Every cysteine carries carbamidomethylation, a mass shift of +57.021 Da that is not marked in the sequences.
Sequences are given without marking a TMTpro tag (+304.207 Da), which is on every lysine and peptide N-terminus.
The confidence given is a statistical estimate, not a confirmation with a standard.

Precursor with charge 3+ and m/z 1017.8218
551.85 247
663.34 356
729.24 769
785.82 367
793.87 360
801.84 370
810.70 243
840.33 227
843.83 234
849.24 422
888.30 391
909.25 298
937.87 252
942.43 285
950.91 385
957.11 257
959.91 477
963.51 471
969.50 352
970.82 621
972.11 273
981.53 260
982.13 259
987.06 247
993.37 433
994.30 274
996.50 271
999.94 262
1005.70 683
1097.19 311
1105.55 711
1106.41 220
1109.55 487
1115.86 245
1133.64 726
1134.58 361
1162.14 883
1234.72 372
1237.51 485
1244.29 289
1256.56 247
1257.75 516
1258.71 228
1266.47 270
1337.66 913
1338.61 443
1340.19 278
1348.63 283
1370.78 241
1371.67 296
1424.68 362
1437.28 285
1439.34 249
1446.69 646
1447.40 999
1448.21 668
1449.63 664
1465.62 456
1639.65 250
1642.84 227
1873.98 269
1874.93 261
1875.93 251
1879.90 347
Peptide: EQEMGDDLDQHTNTYQIYS[+27.9949]K (confidence 0.80) / none of these (confidence 0.20)
Observed mass: 3050.444 Da
Ions assigned: {"663.34": "a3", "729.24": "y3", "793.87": "y10²⁺", "801.84": "b11²⁺", "843.83": "b12-H2O²⁺ or b12-NH3²⁺", "909.25": "b13²⁺", "959.91": "b14²⁺", "970.82": "y5", "972.11": "y13²⁺", "1105.55": "b16²⁺", "1109.55": "b7", "1115.86": "y16²⁺", "1133.64": "y6", "1134.58": "y6+i", "1162.14": "b17²⁺", "1234.72": "y7", "1337.66": "b9", "1338.61": "b9+i", "1348.63": "y8", "1449.63": "y9", "1465.62": "b10"}

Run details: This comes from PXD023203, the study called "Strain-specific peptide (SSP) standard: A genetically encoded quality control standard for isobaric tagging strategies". The sample was taken from Mus musculus. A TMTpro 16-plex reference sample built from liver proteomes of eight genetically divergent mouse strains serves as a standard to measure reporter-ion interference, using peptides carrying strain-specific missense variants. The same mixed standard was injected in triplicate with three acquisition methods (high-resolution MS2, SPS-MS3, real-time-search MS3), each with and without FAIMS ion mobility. Recorded for this sample: material: liver; mixed channels: liver from 8 mouse strains (129S1/SvImJ, A/J, C57BL/6J, CAST/EiJ, NOD/ShiLtJ, NZO/HlLtJ, PWK/PhJ, WSB/EiJ). The digesting enzyme was trypsin. Spectra were recorded on Orbitrap Eclipse using CID fragmentation. MS2 resolution: low (0.5 m/z tolerance).